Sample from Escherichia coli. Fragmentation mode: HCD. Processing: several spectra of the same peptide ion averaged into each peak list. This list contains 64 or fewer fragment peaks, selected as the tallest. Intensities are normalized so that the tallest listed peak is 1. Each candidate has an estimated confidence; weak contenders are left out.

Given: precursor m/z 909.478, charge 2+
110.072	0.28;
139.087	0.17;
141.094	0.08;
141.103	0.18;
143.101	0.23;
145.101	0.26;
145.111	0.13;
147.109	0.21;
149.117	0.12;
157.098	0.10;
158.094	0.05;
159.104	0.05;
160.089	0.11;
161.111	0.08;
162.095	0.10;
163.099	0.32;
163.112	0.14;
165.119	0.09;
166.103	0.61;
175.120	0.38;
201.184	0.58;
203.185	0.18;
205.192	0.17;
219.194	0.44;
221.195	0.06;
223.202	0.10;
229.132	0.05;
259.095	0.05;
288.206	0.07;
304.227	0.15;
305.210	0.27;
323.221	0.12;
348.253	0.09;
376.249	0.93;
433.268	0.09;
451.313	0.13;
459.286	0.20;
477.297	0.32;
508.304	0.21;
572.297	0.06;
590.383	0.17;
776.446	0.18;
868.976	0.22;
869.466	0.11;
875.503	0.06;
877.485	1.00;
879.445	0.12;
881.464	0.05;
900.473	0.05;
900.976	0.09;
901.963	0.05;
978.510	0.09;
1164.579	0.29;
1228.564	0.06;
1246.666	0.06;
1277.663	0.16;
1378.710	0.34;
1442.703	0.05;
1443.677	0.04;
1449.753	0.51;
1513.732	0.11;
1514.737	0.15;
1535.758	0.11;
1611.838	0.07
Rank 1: (itraq8)-ATLGEVGNAEHM(ox)LR (confidence 98%)
Modifications: an iTRAQ 8-plex tag on the N-terminus and oxidation on M12 | Share of listed intensity explained: 48% | Protein: Large ribosomal subunit protein uL2 (rplB, P60422) | Position in protein: 190-203 | Protein's organism: Escherichia coli | Residues the ladder does not order: G4-E5, G7-E10, H11-M12
Marked peaks: 110.07: H immonium, 158.09: y1-17, 175.12: y1, 288.21: y2, 305.21: whole tag, 348.25: a1, 376.25: b1, 459.29: b2-18, 477.30: b2, 508.30: y4-64, 572.30: y4, 590.38: b3, 776.45: b5, 875.50: b6, 877.49: prec-64^2, 879.45: y8-64, 900.47: prec-18^2, 900.98: prec-17^2, 978.51: y9-64, 1164.58: y11-64, 1228.56: y11, 1246.67: b10, 1277.66: y12-64, 1378.71: y13-64, 1442.70: y13, 1513.73: b12-17, 1514.74: b12-17 isotope